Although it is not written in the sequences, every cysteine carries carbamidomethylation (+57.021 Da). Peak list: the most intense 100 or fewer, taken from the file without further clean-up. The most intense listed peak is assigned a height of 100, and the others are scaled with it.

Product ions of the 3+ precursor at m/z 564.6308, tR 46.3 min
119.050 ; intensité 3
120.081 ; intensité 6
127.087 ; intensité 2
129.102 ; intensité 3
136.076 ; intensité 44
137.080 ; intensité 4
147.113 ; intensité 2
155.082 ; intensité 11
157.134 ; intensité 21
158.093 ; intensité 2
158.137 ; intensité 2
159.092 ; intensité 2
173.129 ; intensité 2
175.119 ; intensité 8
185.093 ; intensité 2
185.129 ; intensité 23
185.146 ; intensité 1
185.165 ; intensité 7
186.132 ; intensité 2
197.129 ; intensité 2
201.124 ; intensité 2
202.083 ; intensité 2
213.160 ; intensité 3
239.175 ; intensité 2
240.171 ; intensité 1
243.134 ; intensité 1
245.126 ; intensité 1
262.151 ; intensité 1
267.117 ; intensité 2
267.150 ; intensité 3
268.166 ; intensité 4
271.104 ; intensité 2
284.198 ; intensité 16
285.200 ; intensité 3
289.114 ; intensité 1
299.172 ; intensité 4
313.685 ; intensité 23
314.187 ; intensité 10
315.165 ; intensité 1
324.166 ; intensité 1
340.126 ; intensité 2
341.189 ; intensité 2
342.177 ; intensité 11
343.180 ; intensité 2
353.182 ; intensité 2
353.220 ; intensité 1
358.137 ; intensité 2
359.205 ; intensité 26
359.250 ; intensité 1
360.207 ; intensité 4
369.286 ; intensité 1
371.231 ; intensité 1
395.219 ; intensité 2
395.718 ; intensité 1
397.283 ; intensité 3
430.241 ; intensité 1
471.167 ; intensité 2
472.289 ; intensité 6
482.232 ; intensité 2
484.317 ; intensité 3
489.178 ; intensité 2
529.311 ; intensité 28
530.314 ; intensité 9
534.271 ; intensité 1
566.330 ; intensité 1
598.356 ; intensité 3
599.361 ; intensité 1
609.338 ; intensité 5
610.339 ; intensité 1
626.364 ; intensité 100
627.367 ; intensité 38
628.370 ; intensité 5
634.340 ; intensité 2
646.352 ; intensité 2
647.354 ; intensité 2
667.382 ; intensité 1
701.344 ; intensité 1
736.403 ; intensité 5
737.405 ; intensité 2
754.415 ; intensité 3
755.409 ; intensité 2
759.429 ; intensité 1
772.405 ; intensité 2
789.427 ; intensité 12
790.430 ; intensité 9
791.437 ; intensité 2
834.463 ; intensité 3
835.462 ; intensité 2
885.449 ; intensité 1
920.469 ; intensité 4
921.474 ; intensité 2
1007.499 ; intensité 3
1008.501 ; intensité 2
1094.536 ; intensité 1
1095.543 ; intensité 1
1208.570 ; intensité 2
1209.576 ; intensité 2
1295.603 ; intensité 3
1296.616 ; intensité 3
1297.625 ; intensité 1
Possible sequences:
1. AIVLSGGSSMYPGLPSR: almost certain
Mods: none
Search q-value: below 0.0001
Protein match: Chromosome 2, complete genome (FG04485.1, I1RKR9)
Observed mass: 1690.871 Da
Residues the ladder does not order: A1-I2
Peak identities:
| m/z | ion |
|---|---|
| 175.119 | y1 |
| 262.151 | y2 |
| 359.205 | y3 |
| 472.289 | y4 |
| 529.311 | y5 |
| 626.364 | y6 |
| 313.685 | y6++ |
| 789.427 | y7 |
| 395.219 | y7++ |
| 920.469 | y8 |
| 1007.499 | y9 |
| 1094.536 | y10 |
| 1208.570 | y12 |
| 1295.603 | y13 |
| 185.129 | b2 |
| 284.198 | b3 |
| 397.283 | b4 |
| 484.317 | b5 |
| 598.356 | b7 |
| 158.093 | y1-NH3 |
| 245.126 | y2-NH3 |
| 342.177 | y3-NH3 |
| 609.338 | y6-NH3 |
| 772.405 | y7-NH3 |
| 667.382 | b8-H2O |
| 754.415 | b9-H2O |
| 885.449 | b10-H2O |
| 157.134 | a2 |
| 369.286 | a4 |
| 127.087 | int. PG-CO |
| 155.082 | int. PG |
| 173.129 | int. LS-CO |
| 185.093 | int. PS |
| 185.165 | int. IV-CO |
| 201.124 | int. LS |
| 202.083 | int. SGG |
| 213.160 | int. IV |
| 268.166 | int. PGL |
| 289.114 | int. SGGS |
| 315.165 | int. LSGG |
| 136.076 | immonium Y |
| 137.080 | immonium Y isotope |
| 158.137 | a2 isotope |
| 186.132 | b2 isotope |
| 285.200 | b3 isotope |
| 314.187 | y6++ isotope |
| 343.180 | y3-NH3 isotope |
| 360.207 | y3 isotope |
| 395.718 | y7++ isotope |
| 530.314 | y5 isotope |
| 599.361 | b7 isotope |
| 610.339 | y6-NH3 isotope |
| 627.367 | y6 isotope |
| 628.370 | y6 2nd isotope |
| 790.430 | y7 isotope |
| 791.437 | y7 2nd isotope |
| 921.474 | y8 isotope |
| 1008.501 | y9 isotope |
| 1095.543 | y10 isotope |
| 1209.576 | y12 isotope |
| 1296.616 | y13 isotope |
| 1297.625 | y13 2nd isotope |

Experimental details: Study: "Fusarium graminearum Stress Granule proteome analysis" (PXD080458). The analysed material came from Fusarium graminearum. The study characterises heat shock-induced stress granule-like structures in the wheat pathogen Fusarium graminearum, using purification followed by RNA-seq and proteomics. Proteins in the stress granule-enriched fraction were compared with whole-cell lysate under heat shock to find putative stress granule components, such as the mRNA export factor FgYra1. The sample: extract: stress granule-enriched fraction. Enzyme used for proteolysis: trypsin. Spectra from Q Exactive.